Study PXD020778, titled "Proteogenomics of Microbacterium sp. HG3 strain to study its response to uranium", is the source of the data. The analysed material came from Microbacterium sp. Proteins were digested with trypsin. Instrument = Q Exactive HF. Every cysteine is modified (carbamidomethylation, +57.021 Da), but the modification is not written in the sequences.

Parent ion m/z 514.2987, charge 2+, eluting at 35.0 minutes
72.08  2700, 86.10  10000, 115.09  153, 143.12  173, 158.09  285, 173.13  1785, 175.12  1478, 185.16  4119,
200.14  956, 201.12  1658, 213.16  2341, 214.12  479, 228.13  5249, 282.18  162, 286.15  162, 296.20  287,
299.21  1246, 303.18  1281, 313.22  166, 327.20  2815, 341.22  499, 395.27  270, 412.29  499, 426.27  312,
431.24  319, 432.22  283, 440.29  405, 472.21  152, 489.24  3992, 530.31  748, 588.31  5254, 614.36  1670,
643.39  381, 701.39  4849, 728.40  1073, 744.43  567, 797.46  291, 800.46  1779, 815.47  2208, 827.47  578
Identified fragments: 175.12 is y1 | 303.18 is y3 | 432.22 is y4 | 489.24 is y5 | 588.31 is y6 | 701.39 is y7 | 800.46 is y8 | 228.13 is b3 | 327.20 is b4 | 440.29 is b5 | 158.09 is y1-NH3 | 286.15 is y3-NH3 | 472.21 is y5-NH3 | 200.14 is a3 | 299.21 is a4 | 412.29 is a5 | 185.16 is internal IV-CO | 213.16 is internal IV | 72.08 is immonium V | 86.10 is immonium L/I
Likeliest peptide: GGIVIVGEGAR
ID confidence: 0.99
Theoretical neutral mass: 1026.5822 Da
Precursor error: +0.6 ppm
Matched intensity: 78%
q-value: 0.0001
Measured neutral mass: 1026.583 Da
Stretches of unproven order: G1-I3, G9-A10